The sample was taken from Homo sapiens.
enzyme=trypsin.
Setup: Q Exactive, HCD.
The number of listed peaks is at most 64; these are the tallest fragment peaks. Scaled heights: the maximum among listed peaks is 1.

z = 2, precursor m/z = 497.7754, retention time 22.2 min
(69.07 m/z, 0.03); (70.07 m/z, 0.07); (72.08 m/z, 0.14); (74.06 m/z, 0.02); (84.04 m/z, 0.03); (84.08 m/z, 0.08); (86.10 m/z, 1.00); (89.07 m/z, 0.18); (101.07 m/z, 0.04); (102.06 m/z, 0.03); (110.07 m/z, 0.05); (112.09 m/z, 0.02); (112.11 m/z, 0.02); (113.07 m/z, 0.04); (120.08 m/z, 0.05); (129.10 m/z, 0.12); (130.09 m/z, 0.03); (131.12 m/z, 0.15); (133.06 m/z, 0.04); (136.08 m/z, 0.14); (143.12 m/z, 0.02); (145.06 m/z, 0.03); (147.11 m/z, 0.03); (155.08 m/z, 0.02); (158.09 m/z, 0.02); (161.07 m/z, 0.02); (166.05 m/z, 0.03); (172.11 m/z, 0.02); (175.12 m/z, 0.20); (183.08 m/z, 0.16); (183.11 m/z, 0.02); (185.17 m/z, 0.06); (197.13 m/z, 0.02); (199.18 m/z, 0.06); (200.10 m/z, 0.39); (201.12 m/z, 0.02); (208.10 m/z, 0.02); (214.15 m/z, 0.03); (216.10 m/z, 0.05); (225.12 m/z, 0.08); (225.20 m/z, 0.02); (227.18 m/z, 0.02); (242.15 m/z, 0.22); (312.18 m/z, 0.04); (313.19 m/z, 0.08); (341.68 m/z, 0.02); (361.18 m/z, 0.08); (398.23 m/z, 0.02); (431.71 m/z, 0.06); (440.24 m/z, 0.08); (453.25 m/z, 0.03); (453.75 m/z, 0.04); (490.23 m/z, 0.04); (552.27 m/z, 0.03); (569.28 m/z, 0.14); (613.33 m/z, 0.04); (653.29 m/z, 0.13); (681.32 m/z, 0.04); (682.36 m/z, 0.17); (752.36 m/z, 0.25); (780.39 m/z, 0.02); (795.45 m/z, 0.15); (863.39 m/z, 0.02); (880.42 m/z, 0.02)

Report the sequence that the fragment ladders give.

Precursor neutral mass is 993.536 Da (m/z 497.7754, charge state 2+).

y ladder, read from the C-terminal end, beginning with water plus a proton (19.018):
y1 175.12: +156.10 = R
y2 312.18: +137.06 = H
y3 440.24: +128.06 = Q
y4 569.28: +129.04 = E
y5 682.36: +113.08 = L/I
y6 795.45: +113.09 = L/I
From the last y ion up to MH+: 199.09 = a mass that would fit A + Q

The b ions, taken from the N-terminus, build up from a proton (1.007):
b2 200.10: +199.09 = a mass that would fit A + Q
b3 313.19: +113.09 = L/I

Putting the steps together: [199.09 Da]LLEQHR. This is not a full sequence. L stands for leucine or isoleucine, which have the same mass.

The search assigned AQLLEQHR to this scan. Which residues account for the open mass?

AQ accounts for the 199.09 gap (calc. 199.096).
Whole peptide: calculated 993.536 Da, measured 993.536.

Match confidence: 0.99
Labelled peaks: y1 = 175.12, y2 = 312.18, y3 = 440.24, y4 = 569.28, y5 = 682.36, y5++ = 341.68, y6 = 795.45, y6++ = 398.23, b2 = 200.10, b3 = 313.19, y1-NH3 = 158.09, y7-H2O++ = 453.25, y7-NH3++ = 453.75, b2-NH3 = 183.08, a2 = 172.11, internal LL-CO = 199.18, internal QL-CO = 214.15, internal LL = 227.18, internal QL = 242.15, imm(E-H2O) = 84.04, imm(L/I) = 86.10, imm(Q) = 101.07, imm(E) = 102.06, imm(H) = 110.07, imm(R-NH3) = 112.09